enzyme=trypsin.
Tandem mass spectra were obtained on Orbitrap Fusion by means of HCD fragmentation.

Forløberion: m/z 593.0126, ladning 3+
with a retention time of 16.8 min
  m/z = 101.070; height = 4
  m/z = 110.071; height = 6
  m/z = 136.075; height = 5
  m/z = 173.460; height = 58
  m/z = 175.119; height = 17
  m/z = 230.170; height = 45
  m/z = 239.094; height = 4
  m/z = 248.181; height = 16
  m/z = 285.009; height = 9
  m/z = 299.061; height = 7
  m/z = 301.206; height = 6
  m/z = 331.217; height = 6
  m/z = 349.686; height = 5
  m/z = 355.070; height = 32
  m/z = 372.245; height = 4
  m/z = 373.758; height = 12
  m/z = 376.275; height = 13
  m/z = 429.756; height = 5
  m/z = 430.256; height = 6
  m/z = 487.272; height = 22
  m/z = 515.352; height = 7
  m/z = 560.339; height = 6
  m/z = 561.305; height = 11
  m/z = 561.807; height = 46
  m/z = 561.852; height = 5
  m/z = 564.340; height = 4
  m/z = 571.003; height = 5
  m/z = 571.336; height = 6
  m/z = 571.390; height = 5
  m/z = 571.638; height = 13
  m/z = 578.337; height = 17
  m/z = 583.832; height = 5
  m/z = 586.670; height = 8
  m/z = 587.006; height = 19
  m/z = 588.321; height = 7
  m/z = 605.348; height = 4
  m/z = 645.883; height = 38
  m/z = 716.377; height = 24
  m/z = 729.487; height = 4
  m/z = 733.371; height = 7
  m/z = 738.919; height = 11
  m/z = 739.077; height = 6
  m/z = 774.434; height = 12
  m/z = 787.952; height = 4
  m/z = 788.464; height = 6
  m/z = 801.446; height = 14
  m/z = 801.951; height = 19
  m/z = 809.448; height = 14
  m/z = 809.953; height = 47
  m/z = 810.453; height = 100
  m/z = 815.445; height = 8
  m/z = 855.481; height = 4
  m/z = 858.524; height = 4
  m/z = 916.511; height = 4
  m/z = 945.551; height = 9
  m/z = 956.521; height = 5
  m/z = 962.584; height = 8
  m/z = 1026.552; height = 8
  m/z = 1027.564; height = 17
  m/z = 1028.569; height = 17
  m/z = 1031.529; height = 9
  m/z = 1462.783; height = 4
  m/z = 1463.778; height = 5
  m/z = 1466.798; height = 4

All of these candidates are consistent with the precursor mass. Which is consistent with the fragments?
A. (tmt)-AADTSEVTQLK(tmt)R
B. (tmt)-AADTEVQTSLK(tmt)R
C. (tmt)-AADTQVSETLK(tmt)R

C
Counting the matched b and y ions gives 8 for A, 8 for B and 13 for C.

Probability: 99%
Fragment matches:
m/z 101.070: imm(Q)
m/z 175.119: y1
m/z 230.170: tag ion
m/z 301.206: b1
m/z 372.245: b2
m/z 373.758: y4(2+)
m/z 487.272: b3
m/z 515.352: y2-NH3
m/z 587.006: precursor-H2O(3+)
m/z 588.321: b4
m/z 645.883: y9(2+)
m/z 716.377: b5
m/z 729.487: y4-NH3
m/z 738.919: y11(2+)
m/z 801.951: b11(2+)
m/z 815.445: b6
m/z 858.524: y5-NH3
m/z 945.551: y6-NH3
m/z 962.584: y6
m/z 1031.529: b8